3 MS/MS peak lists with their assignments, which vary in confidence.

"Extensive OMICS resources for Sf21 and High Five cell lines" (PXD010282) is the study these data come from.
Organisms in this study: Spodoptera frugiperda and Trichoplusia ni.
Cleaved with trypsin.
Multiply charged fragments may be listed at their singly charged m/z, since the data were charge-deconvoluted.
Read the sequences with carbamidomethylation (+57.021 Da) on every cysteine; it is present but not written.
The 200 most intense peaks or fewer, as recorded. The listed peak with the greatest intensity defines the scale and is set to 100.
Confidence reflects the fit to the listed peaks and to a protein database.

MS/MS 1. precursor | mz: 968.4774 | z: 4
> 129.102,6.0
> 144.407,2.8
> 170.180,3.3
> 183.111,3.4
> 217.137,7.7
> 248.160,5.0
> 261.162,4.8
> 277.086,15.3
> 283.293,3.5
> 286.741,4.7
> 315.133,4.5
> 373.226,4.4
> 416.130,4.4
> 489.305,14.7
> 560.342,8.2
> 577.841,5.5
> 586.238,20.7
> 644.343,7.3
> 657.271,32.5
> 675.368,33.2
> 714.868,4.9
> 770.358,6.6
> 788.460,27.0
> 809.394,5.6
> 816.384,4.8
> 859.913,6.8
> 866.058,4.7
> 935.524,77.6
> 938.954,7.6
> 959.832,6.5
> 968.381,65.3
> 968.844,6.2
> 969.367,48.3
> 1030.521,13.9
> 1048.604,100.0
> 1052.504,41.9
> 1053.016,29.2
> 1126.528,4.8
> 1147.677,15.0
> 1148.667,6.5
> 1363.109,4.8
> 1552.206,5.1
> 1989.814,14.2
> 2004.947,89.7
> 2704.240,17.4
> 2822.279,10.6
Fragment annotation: y2+ at 248.16, y5+ at 489.31, y6+ at 560.34, y7+ at 675.37, y8+ at 788.46, y9+ at 935.52, y10+ at 1048.60, y11+ at 1147.68, b6+ at 644.34, b9+ at 1030.52, b19+ at 2004.95, b20++ at 1052.50, b24+++ at 866.06, y1-H2O+ at 129.10, a2+ at 217.14, int(IF) at 261.16, int(M[+15.9949]E) at 277.09, int(DAGA) at 315.13
ID: MLGVKDEEKPESTTATTGEVM[+15.9949]ETDQVIFLDAGALTK
Probability correct: 90%

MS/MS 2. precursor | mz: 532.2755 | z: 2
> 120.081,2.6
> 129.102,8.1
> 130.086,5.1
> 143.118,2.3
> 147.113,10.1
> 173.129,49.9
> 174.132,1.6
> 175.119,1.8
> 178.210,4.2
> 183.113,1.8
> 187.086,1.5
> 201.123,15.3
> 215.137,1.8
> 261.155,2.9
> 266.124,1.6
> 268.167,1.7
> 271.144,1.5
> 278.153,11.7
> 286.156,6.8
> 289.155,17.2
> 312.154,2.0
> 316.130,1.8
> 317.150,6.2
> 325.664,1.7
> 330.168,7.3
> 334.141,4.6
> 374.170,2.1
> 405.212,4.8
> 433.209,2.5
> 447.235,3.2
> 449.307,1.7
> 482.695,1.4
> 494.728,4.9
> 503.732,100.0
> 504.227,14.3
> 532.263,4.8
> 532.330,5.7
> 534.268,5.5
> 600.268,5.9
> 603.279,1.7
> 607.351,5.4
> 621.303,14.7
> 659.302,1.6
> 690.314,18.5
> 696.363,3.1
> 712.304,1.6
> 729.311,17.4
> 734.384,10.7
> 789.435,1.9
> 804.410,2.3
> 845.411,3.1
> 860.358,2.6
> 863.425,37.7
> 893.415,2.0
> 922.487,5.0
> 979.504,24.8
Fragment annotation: y1+ at 147.11, y2+ at 261.16, y3+ at 447.24, y4+ at 534.27, y5+ at 621.30, y6+ at 734.38, y7+ at 863.43, b2+ at 201.12, b3+ at 330.17, y1-H2O+ at 129.10, y1-NH3+ at 130.09, y7-H2O+ at 845.41, b2-H2O+ at 183.11, b3-H2O+ at 312.15, a2+ at 173.13, a2+ isotope at 174.13
ID: SIELSSWNK
Probability correct: 99%

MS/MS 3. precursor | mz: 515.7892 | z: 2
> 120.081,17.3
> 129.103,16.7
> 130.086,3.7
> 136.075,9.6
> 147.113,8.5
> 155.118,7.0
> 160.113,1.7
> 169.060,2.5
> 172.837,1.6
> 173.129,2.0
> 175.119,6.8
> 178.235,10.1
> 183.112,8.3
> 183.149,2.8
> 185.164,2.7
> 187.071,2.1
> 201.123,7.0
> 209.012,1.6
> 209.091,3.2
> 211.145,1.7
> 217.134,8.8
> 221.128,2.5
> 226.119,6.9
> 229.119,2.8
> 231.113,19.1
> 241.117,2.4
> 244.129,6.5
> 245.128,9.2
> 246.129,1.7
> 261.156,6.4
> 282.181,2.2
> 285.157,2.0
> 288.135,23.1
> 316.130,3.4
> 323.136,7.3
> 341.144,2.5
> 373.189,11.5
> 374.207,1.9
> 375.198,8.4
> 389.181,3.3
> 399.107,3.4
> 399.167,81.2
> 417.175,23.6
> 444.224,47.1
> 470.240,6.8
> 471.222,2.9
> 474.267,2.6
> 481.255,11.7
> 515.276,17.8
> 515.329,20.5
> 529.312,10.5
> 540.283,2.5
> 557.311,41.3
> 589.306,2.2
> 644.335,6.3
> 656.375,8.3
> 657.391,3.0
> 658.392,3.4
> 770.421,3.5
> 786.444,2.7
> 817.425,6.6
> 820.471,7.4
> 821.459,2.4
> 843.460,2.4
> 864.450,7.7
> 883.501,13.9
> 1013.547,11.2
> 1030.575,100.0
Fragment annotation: -
ID: no reliable match